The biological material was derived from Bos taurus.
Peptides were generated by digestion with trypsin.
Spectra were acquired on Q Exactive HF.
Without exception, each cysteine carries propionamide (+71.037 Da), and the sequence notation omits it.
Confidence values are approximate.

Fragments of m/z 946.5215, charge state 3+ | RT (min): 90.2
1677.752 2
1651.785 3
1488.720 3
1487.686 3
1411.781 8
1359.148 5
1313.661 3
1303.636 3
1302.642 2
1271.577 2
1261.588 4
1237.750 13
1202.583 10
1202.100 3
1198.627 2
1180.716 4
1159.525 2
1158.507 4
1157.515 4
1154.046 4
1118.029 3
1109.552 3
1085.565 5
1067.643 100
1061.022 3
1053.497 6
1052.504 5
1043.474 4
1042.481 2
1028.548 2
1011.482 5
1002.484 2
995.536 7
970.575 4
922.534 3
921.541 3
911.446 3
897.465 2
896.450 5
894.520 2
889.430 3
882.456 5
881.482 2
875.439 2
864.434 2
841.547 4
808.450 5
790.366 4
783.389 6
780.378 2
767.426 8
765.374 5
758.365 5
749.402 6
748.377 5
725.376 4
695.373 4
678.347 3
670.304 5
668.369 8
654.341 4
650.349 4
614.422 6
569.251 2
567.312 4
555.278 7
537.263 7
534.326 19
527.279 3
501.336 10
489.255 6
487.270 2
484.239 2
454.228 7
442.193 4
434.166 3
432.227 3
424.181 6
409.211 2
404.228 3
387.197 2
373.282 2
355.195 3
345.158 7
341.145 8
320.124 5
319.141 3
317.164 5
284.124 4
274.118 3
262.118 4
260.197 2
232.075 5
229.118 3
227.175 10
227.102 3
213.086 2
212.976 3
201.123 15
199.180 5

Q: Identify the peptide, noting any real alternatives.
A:
* DIPDGATILVGGFGLCGIPENLIGALLK | 0.95

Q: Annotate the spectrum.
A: {"internal IL-CO": 199.180, "a2": 201.123, "internal PD": 213.086, "internal PE": 227.102, "internal IL": 227.175, "b2": 229.118, "internal CG": 232.075, "y2": 260.197, "internal GGF": 262.118, "internal GGFG": 319.141, "internal PEN": 341.145, "internal GLC": 345.158, "y3": 373.282, "internal PDGAT": 442.193, "internal IPEN": 454.228, "y5": 501.336, "y10(2+)": 534.326, "internal PDGATI": 555.278, "internal PENLI": 567.312, "b6": 569.251, "y6": 614.422, "b7": 670.304, "b8-H2O": 765.374, "b8": 783.389, "y8": 841.547, "y9": 970.575, "b10": 995.536, "y10": 1067.643, "y11": 1180.716, "y12": 1237.750, "b14": 1313.661, "y13": 1411.781}

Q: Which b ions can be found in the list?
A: b2, b6, b7, b8, b10 and b14.

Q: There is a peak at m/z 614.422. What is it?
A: The peak at m/z 614.422 is the ion y6, which here means the last 6 residues (IGALLK), charge 1+.

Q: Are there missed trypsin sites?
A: Count: 0.

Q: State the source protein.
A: Succinyl-CoA:3-ketoacid-coenzyme A transferase (OXCT1, A0A3Q1LIX4), residues 52 to 79.